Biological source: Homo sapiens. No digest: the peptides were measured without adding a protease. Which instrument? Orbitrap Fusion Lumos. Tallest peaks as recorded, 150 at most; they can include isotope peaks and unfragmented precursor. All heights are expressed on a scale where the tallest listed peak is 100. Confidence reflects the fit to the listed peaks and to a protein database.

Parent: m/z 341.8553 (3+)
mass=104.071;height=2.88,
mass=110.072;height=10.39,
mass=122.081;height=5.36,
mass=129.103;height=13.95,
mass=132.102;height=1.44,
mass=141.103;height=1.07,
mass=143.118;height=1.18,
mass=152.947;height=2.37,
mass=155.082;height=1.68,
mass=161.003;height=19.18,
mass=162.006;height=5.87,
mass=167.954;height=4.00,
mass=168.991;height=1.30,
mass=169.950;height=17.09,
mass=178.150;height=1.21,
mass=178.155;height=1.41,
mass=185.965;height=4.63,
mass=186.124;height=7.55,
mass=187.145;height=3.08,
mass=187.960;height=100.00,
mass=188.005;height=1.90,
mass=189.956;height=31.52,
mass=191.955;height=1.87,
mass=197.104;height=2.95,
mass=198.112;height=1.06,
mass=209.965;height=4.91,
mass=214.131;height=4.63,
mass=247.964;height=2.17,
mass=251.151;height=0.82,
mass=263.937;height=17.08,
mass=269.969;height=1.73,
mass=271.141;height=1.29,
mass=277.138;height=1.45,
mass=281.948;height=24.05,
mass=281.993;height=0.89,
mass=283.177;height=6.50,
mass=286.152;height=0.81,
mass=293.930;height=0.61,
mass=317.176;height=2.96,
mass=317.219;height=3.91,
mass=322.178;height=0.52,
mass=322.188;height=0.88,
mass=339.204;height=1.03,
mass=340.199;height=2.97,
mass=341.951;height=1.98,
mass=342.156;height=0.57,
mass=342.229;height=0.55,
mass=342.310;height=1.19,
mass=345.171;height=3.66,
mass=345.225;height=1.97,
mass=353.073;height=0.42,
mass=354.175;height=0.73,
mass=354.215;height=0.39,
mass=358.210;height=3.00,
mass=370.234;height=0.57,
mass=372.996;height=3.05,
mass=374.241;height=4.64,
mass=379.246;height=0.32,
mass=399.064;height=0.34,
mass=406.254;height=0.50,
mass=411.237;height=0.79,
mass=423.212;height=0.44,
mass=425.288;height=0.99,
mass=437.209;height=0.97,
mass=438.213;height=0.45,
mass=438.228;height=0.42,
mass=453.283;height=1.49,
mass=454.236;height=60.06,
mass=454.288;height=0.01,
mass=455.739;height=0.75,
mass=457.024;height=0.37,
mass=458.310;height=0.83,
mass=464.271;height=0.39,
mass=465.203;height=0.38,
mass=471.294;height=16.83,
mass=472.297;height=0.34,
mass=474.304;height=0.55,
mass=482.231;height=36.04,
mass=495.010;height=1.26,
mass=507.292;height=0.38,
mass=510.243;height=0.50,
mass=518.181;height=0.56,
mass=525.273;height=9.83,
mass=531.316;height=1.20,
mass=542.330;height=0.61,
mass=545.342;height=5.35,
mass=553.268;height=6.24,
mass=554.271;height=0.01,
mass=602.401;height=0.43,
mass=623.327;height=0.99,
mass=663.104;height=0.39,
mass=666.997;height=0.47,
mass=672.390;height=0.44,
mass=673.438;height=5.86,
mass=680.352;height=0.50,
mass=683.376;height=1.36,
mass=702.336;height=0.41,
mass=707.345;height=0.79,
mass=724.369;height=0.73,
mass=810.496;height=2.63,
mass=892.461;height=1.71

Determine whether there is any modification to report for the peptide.
Negative.

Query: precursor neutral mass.
Applying (m/z − 1.00728) × 3 yields 1022.544 Da.

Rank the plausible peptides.
GRMHAPGKGL
P(correct): 99%
Not ruled out: none

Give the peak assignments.
y1 132.102
y3 317.219
y4 374.241
y5 471.294
y6 542.330
y7^2+ 340.199
b2 214.131
b3 345.171
b4 482.231
b5 553.268
b5^2+ 277.138
b7 707.345
b7^2+ 354.175
b9 892.461
b2-NH3 197.104
b4-NH3 465.203
a3 317.176
a4 454.236
a5 525.273
int. PGK 283.177
int. APGK 354.215
imm(H) 110.072
y5 M+1 472.297
b5 M+1 554.271

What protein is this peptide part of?
Small ribosomal subunit protein uS15 (RPS13, P62277), residues 2 to 11.

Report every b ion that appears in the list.
b2, b3, b4, b5, b7 and b9.

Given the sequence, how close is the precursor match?
Error -0.3 ppm vs. calculated m/z 341.8554.

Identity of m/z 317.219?
You are looking at y3 at m/z 317.219, which corresponds to the last 3 residues (KGL), charge 1+.